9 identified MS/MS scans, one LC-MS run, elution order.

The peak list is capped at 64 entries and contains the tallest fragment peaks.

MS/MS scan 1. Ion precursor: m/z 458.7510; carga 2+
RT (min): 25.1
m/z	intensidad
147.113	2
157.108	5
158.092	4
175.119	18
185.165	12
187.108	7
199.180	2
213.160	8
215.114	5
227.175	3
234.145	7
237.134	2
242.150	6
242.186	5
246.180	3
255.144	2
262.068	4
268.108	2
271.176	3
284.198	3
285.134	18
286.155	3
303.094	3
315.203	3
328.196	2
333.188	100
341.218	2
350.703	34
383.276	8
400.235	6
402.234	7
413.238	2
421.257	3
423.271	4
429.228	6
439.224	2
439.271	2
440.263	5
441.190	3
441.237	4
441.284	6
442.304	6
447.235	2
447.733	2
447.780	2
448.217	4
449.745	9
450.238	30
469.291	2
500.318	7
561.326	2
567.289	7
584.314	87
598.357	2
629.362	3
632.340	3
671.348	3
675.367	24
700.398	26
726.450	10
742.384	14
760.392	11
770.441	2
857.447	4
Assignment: RQALDSAR
Confidence in the match: 99%
Lower-ranked matches: nothing close
Fragment annotation: {"y1": 175.119, "y3": 333.188, "y4": 448.217, "y6": 632.340, "y7": 760.392, "b4": 469.291, "b5": 584.314, "b6": 671.348, "b7": 742.384, "y1-H2O": 157.108, "y1-NH3": 158.092, "b5-NH3": 567.289, "parent-H2O^2": 449.745, "parent-NH3^2": 450.238}

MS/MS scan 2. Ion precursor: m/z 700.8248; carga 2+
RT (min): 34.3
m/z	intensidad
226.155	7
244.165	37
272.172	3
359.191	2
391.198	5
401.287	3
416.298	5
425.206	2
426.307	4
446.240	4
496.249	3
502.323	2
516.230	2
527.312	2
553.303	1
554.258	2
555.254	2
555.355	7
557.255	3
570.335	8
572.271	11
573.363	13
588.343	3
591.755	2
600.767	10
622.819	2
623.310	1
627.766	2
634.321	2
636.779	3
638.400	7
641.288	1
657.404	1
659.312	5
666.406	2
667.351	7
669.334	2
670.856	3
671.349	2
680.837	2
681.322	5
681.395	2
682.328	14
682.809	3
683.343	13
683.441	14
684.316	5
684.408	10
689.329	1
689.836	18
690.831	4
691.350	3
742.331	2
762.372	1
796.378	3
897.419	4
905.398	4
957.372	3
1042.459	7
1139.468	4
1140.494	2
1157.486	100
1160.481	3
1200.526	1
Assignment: SISSETHYHDPK
Confidence in the match: 99%
Lower-ranked matches: nothing close
Fragment annotation: {"y2": 244.165, "y3": 359.191, "y4": 496.249, "y5": 659.312, "y6": 796.378, "y7": 897.419, "y9^2": 557.255, "y10": 1200.526, "y10^2": 600.767, "b7": 742.331, "b8": 905.398, "b9": 1042.459, "b10": 1157.486, "b11^2": 627.766, "y2-H2O": 226.155, "y10-H2O^2": 591.755, "b10-H2O": 1139.468}

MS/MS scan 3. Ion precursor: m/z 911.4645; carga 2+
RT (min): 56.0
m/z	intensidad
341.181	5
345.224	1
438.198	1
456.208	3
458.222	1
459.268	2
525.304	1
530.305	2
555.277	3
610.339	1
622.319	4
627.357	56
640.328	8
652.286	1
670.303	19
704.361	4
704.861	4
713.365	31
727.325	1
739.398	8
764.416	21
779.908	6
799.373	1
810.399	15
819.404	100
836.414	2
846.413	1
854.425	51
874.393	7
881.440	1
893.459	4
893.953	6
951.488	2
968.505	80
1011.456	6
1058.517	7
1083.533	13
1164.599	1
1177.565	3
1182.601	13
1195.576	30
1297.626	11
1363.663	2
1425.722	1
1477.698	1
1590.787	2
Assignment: IAPDKDVDGFHPANLGR
Confidence in the match: 99%
Lower-ranked matches: nothing close
Fragment annotation: {"y3": 345.224, "y4": 459.268, "y5": 530.305, "y6": 627.357, "y7": 764.416, "y9": 968.505, "y10": 1083.533, "y11": 1182.601, "y12": 1297.626, "y13": 1425.722, "y13^2": 713.365, "y15^2": 819.404, "b5": 525.304, "b6": 640.328, "b7": 739.398, "b8": 854.425, "b10": 1058.517, "b11": 1195.576, "b13": 1363.663, "b14": 1477.698, "b15": 1590.787, "y9-NH3": 951.488, "y11-H2O": 1164.599, "y13-H2O^2": 704.361, "y15-H2O^2": 810.399, "y16-NH3^2": 846.413, "b6-H2O": 622.319, "b8-H2O": 836.414, "b11-H2O": 1177.565, "internal PDK": 341.181, "internal PDKD": 456.208, "internal DKDV": 458.222, "internal PDKDV": 555.277, "internal PDKDVD": 670.303, "y13-H2O^2 13C": 704.861}

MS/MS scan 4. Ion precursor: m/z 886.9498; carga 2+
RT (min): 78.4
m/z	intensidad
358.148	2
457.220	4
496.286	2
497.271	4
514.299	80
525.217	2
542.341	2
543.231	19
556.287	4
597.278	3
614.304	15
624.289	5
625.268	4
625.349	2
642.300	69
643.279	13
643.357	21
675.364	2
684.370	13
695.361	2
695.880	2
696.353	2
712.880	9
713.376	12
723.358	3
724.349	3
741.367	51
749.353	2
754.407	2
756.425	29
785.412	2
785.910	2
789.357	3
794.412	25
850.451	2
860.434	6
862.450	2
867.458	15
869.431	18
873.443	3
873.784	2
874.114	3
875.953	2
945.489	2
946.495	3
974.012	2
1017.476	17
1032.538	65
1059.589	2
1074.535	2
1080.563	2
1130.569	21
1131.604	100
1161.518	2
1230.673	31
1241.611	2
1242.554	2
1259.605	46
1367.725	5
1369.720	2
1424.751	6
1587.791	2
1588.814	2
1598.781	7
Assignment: GQYGHVVFELEPLER
Confidence in the match: 99%
Lower-ranked matches: nothing close
Fragment annotation: {"y4": 514.299, "y6": 756.425, "y8": 1032.538, "y9": 1131.604, "y10": 1230.673, "y11": 1367.725, "y11^2": 684.370, "y12": 1424.751, "y12^2": 712.880, "y13^2": 794.412, "b5": 543.231, "b6": 642.300, "b7": 741.367, "b9": 1017.476, "b10": 1130.569, "b11": 1259.605, "b14": 1598.781, "y4-H2O": 496.286, "y4-NH3": 497.271, "y7-H2O": 867.458, "y11-H2O^2": 675.364, "y13-H2O^2": 785.412, "b5-H2O": 525.217, "b6-H2O": 624.289, "b6-NH3": 625.268, "b7-H2O": 723.358, "a6": 614.304, "a7": 713.376, "internal YGH": 358.148, "internal YGHV": 457.220, "y13-H2O^2 13C": 785.910}

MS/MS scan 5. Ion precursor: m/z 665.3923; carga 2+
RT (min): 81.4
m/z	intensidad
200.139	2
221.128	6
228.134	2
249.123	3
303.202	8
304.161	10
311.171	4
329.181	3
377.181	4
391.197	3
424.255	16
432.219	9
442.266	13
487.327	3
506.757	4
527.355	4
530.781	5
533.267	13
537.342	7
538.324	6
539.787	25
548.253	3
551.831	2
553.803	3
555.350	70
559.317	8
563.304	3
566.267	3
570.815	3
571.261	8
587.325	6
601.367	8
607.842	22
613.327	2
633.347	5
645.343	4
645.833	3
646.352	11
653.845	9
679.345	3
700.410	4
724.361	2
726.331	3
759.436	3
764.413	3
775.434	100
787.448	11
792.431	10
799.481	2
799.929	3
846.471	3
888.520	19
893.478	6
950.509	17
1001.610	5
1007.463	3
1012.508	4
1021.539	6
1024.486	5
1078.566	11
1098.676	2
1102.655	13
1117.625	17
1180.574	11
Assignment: NITLIPYSPLAK
Confidence in the match: 90%
Lower-ranked matches: nothing close
Fragment annotation: {"y7": 775.434, "y8": 888.520, "y9": 1001.610, "y10": 1102.655, "y10^2": 551.831, "b2": 228.134, "b3": 329.181, "b4": 442.266, "b5": 555.350, "b3-H2O": 311.171, "b4-H2O": 424.255, "b5-H2O": 537.342, "b5-NH3": 538.324, "a2": 200.139, "a5": 527.355}

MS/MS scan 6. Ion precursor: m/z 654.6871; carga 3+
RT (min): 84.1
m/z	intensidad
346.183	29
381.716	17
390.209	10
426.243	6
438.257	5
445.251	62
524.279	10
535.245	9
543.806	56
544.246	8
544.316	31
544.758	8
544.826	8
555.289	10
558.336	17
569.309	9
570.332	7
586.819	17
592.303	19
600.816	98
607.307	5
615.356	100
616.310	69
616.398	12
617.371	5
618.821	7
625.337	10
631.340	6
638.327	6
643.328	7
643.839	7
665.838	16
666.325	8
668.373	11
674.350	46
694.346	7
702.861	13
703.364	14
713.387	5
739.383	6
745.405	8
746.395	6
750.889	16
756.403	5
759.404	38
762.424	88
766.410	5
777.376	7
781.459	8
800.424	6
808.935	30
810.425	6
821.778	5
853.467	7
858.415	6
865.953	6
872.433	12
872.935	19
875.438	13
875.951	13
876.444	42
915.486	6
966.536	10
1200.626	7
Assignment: VLEKENYPNIFGLVNGR
Confidence in the match: 99%
Lower-ranked matches: nothing close
Fragment annotation: {"y3": 346.183, "y4": 445.251, "y5": 558.336, "y6": 615.356, "y7": 762.424, "y7^2": 381.716, "y8^2": 438.257, "y10^2": 543.806, "y11^2": 625.337, "b6": 713.387, "b7": 876.444, "b10": 1200.626, "b10^2": 600.816, "b11^2": 674.350, "b12^2": 702.861, "b13^2": 759.404, "b14^2": 808.935, "b15^2": 865.953, "y7-NH3": 745.405, "b10-NH3^2": 592.303, "b11-NH3^2": 665.838, "b12-NH3^2": 694.346, "b13-NH3^2": 750.889, "b14-NH3^2": 800.424, "b12^2 13C": 703.364}

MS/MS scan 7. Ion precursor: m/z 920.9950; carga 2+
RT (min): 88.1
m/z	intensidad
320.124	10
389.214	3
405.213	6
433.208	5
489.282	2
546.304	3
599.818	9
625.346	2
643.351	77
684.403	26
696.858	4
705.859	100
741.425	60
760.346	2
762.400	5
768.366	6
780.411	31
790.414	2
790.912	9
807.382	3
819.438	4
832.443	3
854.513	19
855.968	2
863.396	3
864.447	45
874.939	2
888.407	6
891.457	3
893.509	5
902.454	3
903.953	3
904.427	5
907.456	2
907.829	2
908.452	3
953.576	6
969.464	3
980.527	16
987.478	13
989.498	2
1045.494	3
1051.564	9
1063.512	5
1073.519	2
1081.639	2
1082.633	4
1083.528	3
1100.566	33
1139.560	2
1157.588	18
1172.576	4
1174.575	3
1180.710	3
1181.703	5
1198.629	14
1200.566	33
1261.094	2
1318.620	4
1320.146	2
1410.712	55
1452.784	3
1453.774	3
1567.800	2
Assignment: METGEIVQVIGPVVDVR
Confidence in the match: 99%
Lower-ranked matches: nothing close
Fragment annotation: {"y3": 389.214, "y6": 684.403, "y7": 741.425, "y8": 854.513, "y9": 953.576, "y10": 1081.639, "y11": 1180.710, "b7": 760.346, "b8": 888.407, "b9": 987.478, "b10": 1100.566, "b11": 1157.588, "b14": 1452.784, "b15": 1567.800, "b9-H2O": 969.464, "b10-NH3": 1083.528, "b11-H2O": 1139.560}

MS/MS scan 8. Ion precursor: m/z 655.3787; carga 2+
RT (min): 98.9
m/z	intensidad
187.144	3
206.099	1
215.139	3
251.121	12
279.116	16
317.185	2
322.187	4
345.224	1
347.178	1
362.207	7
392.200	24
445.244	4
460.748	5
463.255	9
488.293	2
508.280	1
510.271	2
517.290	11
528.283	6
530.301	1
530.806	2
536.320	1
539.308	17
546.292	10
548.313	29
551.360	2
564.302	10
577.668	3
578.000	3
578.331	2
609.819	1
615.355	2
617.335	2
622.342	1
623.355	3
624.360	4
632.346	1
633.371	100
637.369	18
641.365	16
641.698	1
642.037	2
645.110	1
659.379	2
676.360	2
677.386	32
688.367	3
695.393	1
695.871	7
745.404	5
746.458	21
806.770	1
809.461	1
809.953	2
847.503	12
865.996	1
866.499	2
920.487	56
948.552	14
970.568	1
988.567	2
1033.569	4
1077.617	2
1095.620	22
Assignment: TLFTTIPTLFR
Confidence in the match: 99%
Lower-ranked matches: nothing close
Fragment annotation: {"y2": 322.187, "y4": 536.320, "y5": 633.371, "y6": 746.458, "y7": 847.503, "y8": 948.552, "y9": 1095.620, "y9^2": 548.313, "b2": 215.139, "b3": 362.207, "b4": 463.255, "b5": 564.302, "b6": 677.386, "b9": 988.567, "y5-H2O": 615.355, "y9-H2O": 1077.617, "y9-H2O^2": 539.308, "b4-H2O": 445.244, "b5-H2O": 546.292, "b6-H2O": 659.379, "b9-H2O": 970.568, "a2": 187.144}

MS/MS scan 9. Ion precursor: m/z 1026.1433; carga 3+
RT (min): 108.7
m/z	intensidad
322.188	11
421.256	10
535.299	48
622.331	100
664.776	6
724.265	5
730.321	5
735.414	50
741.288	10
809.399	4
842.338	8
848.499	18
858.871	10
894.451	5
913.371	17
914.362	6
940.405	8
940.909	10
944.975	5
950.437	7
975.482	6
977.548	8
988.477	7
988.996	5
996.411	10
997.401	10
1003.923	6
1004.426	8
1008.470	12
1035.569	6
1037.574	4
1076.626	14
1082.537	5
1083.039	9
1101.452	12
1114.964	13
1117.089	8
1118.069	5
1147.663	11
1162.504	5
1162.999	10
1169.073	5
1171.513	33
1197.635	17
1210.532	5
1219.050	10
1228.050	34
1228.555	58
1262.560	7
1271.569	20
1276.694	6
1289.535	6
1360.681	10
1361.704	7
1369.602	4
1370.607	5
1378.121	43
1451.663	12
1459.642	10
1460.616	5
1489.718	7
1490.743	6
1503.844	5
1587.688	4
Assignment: QM(+15.99)STNYTATSSTGLQEYYGEILSNVFR
Confidence in the match: 99%
Lower-ranked matches: nothing close
Fragment annotation: {"y2": 322.188, "y3": 421.256, "y4": 535.299, "y5": 622.331, "y6": 735.414, "y7": 848.499, "y8": 977.548, "y10": 1197.635, "y11": 1360.681, "y13^2": 809.399, "y15^2": 894.451, "y16^2": 944.975, "y19^2": 1082.537, "b6": 741.288, "b7": 842.338, "b8": 913.371, "b10": 1101.452, "b12": 1289.535, "b14": 1459.642, "b15": 1587.688, "b6-NH3": 724.265, "b9-H2O": 996.411, "b9-NH3": 997.401, "y19^2 13C": 1083.039}

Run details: Sample details: organism: acid mine drainage microbial community; material: biofilm; time: time point 0; setting: laboratory bioreactor, 40 °C, aerobic. The peptides result from digestion with trypsin. Precursors were fragmented using CID; instrument: LTQ Orbitrap Velos.